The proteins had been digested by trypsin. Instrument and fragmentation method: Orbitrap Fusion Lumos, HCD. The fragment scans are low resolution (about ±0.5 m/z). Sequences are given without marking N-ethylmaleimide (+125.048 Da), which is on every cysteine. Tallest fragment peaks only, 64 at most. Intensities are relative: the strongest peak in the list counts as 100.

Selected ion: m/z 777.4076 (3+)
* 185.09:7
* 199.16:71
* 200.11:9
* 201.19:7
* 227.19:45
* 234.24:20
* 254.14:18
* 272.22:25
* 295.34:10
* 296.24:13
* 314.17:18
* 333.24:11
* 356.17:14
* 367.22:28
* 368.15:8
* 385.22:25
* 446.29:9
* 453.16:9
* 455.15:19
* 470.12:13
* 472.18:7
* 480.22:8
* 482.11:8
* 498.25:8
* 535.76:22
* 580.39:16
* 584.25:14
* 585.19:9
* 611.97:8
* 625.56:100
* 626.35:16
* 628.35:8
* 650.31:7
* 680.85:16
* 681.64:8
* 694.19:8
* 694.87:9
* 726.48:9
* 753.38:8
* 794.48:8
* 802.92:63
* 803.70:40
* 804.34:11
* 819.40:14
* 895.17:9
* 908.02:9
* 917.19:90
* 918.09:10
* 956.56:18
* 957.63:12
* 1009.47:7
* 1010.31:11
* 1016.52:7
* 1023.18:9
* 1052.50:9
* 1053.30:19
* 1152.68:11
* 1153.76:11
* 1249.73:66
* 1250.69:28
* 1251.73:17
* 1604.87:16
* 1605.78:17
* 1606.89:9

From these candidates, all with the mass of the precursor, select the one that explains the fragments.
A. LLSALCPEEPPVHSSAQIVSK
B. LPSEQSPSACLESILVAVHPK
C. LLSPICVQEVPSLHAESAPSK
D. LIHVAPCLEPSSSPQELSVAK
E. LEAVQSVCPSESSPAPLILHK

Candidate A.

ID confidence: 0.99
Ion assignments:
m/z 199.16: a2
m/z 227.19: b2
m/z 234.24: y2
m/z 296.24: b3-H2O
m/z 314.17: b3
m/z 333.24: y3
m/z 367.22: b4-H2O
m/z 368.15: b4-H2O M+1
m/z 385.22: b4 or y11^3
m/z 446.29: y4
m/z 480.22: b5-H2O
m/z 498.25: b5
m/z 535.76: y15^3
m/z 611.97: y16^3
m/z 625.56: y12^2
m/z 628.35: y6-NH3
m/z 726.48: b6
m/z 802.92: y15^2
m/z 819.40: y8
m/z 908.02: y16-H2O^2
m/z 917.19: y16^2
m/z 956.56: y9
m/z 957.63: y9 M+1
m/z 1009.47: y18^2
m/z 1052.50: y19^2
m/z 1152.68: y11
m/z 1249.73: y12
m/z 1250.69: y12 M+1
m/z 1604.87: y15
m/z 1605.78: y15 M+1